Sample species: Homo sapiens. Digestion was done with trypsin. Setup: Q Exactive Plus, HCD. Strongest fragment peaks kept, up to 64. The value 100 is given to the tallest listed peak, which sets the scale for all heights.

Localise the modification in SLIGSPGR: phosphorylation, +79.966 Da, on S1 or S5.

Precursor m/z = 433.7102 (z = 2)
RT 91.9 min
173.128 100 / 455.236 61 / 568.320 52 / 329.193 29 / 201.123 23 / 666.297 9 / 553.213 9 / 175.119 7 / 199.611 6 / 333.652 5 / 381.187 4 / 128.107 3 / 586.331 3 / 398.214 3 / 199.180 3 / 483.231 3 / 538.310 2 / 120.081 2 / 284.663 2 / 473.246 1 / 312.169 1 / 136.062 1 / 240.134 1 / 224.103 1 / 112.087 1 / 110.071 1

The site is S5: SLIGS(+79.97)PGR. The observation of b2 at 201.123, y5 at 553.213 and y6 at 666.297 is consistent with S5 and inconsistent with S1.

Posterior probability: 99%
Annotation: 112.087 -> imm. R-NH3, 173.128 -> a2, 175.119 -> y1, 199.611 -> y4-H3PO4++, 201.123 -> b2, 284.663 -> y6-H3PO4++, 312.169 -> y3-NH3, 329.193 -> y3, 333.652 -> y6++, 381.187 -> y7-H2O++, 398.214 -> y4-H3PO4, 455.236 -> y5-H3PO4, 553.213 -> y5, 568.320 -> y6-H3PO4, 666.297 -> y6